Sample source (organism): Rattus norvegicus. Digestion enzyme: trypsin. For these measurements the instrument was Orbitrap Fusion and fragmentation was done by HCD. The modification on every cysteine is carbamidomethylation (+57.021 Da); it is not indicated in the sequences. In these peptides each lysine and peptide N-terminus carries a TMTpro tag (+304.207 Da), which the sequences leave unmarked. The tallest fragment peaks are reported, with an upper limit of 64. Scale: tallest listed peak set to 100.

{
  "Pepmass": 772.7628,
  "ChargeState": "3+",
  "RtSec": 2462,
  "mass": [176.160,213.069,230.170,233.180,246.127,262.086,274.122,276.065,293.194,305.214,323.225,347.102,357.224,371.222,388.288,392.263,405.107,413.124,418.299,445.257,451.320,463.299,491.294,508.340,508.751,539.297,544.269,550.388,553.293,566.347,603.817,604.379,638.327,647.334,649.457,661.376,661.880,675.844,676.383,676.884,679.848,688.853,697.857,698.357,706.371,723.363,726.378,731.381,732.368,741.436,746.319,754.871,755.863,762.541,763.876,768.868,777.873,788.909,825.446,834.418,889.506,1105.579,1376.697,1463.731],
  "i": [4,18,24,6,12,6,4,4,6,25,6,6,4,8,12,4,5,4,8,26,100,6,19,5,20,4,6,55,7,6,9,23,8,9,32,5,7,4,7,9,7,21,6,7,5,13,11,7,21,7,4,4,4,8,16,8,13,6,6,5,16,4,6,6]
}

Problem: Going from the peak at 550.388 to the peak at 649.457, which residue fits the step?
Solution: With a residue mass of 99.068, valine (V) matches the gap of 99.069.

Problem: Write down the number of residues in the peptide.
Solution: The peptide is 15 residues long.

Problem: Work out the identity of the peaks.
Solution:
| m/z | ion |
|---|---|
| 246.127 | int. CI-CO |
| 262.086 | int. TC |
| 274.122 | int. CI |
| 305.214 | intact tag |
| 323.225 | b3++ |
| 418.299 | b1 |
| 445.257 | b5++ |
| 451.320 | y1 |
| 550.388 | y2 |
| 553.293 | b7++ |
| 603.817 | b8++ |
| 638.327 | b9-H2O++ |
| 647.334 | b9++ |
| 649.457 | y3 |
| 688.853 | b10-H2O++ |
| 697.857 | b10++ |
| 698.357 | b10++ M+1 |
| 762.541 | y4 |
| 768.868 | b11-H2O++ |
| 777.873 | b11++ |
| 834.418 | b12++ |
| 889.506 | b5 |
| 1105.579 | b7 |
| 1376.697 | b10-H2O |

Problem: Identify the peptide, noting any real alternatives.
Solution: IRAEDSETSTCIVVK
Match probability: 99%

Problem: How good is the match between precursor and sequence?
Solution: The deviation from the calculated m/z of 772.7623 is +0.6 ppm.

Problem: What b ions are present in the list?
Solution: b1, b3, b5, b7, b8, b9, b10, b11 and b12.